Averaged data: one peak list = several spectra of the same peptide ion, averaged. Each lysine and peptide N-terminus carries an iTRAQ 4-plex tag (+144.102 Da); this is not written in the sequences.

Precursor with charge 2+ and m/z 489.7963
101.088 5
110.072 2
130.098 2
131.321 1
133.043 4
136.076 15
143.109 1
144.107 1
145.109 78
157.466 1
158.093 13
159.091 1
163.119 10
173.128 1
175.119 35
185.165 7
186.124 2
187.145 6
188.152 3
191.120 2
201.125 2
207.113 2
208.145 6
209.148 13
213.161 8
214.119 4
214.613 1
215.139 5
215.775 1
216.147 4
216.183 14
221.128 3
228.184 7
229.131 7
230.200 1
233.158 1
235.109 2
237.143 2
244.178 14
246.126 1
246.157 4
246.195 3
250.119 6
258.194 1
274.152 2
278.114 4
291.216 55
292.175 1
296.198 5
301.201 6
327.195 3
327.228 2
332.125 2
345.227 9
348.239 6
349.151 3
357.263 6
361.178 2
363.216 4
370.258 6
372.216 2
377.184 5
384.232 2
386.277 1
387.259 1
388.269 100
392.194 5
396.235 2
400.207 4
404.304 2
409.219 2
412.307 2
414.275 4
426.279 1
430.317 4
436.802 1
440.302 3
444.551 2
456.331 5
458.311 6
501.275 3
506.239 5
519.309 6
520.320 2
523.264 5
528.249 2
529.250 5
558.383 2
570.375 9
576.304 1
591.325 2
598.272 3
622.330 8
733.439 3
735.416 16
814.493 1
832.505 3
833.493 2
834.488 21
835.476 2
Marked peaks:
y1 +R 175.119
y2 +A 246.157
y3 +Y 409.219
y4 +N 523.264
y5 +V 622.330
y6 +L 735.416
b1 +V 244.178
b2 +L 357.263
b3 +V 456.331
b4 +N 570.375
b5 +Y 733.439
y1-NH3 158.093
y2-NH3 229.131
y3-NH3 392.194
y4-NH3 506.239
a1 216.183
int(NYA) 349.151
int(VNY) 377.184
immonium Y 136.076
cleaved tag 145.109
Proposed peptides:
  VLVNYAR, 99%
Modified residues: only the fixed ones | Elemental formula: C42[13C]3H75N12[15N]O11 | Calculated monoisotopic mass: 977.5780 Da | Matched intensity: 37% | Backbone bonds with an ion: 6 of 6 | Protein: 3-oxoacyl-[acyl-carrier-protein] reductase, chloroplastic (At1g24360, P33207)

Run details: The specimen is from Arabidopsis thaliana. How were the ions fragmented? By HCD.